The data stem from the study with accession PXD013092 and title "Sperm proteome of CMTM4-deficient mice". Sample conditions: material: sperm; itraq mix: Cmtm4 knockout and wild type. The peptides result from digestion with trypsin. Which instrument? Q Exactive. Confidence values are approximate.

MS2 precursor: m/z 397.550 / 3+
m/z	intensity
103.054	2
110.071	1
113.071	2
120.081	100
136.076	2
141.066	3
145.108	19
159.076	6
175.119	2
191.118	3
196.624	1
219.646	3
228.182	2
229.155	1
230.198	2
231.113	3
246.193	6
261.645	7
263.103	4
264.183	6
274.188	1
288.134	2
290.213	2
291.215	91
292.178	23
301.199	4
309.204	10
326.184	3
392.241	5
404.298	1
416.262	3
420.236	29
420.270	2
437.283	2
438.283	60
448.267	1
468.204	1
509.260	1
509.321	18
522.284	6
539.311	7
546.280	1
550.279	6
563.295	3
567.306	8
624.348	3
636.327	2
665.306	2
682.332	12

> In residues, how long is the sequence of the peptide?
It contains 7 residues.

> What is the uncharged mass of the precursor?
By the relation M = (m/z − 1.00728) × 3, M is 1189.628 Da.

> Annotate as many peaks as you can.
F immonium 120.081 | cleaved tag 145.108 | y2++ 219.646 | int(FN[Deamidated]) 263.103 | a1 264.183 | y1-NH3 274.188 | y1 291.215 | b1 292.178 | a2 392.241 | b2 420.236 | y2-H2O 420.270 | y2 438.283 | y3 509.321 | a3 539.311 | b3-NH3 550.279 | b3 567.306 | y4 624.348 | b4-NH3 665.306 | b4 682.332

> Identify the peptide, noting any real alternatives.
{"[iTRAQ4plex]-FQFN[Deamidated]AFK[iTRAQ4plex]": "high, 90%"}

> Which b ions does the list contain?
b1, b2, b3 and b4.

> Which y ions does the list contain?
y1, y2, y3 and y4.

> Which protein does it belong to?
CUB and zona pellucida-like domain-containing protein 1 (Cuzd1, P70412), residues 480 to 486.